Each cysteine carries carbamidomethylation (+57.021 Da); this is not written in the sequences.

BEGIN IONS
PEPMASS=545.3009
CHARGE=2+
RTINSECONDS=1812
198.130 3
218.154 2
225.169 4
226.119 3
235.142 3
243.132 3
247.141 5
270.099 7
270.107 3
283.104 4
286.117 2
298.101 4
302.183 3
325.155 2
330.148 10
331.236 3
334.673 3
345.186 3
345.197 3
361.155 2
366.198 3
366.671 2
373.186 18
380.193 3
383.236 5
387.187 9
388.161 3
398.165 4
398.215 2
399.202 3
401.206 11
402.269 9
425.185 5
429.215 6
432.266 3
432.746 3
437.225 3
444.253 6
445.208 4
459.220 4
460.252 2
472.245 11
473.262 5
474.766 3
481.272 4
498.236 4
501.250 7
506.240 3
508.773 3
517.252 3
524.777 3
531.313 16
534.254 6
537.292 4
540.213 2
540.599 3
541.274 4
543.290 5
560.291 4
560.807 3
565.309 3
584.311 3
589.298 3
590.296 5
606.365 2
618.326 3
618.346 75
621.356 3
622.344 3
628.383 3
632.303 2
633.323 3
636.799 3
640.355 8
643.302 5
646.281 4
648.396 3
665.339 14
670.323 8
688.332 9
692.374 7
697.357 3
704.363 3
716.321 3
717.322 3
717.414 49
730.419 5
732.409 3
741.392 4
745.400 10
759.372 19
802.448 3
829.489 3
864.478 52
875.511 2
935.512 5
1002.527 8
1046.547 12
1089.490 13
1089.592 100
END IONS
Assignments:
* 218.154 = y2
* 331.236 = y3
* 402.269 = y4
* 531.313 = y5
* 618.346 = y6
* 717.414 = y7
* 864.478 = y8
* 432.746 = y8(2+)
* 935.512 = y9
* 226.119 = b3
* 373.186 = b4
* 688.332 = b7
* 759.372 = b8
* 541.274 = b6-H2O
* 670.323 = b7-H2O
* 1089.592 = parent
* 387.187 = int(VSEA)
* 401.206 = int(SEAI)
Putative peptide: AT(-18.01)AFVSEAIAK
How sure: 0.90
Runners-up: none
Formula: C50H80N12O15 | Error: +0.6 ppm | Species: Caulobacter vibrioides

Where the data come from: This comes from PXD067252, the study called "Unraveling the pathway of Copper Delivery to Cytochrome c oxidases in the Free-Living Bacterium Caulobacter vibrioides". The sample is from Caulobacter vibrioides NA1000. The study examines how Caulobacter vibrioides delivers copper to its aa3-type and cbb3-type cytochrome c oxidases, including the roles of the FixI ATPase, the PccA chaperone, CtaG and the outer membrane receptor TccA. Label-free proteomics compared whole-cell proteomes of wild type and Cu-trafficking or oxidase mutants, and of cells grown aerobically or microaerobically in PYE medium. Recorded for this sample: strain: NA1000; material: whole cells. Digestion protease: trypsin. Analysis was carried out on timsTOF Pro.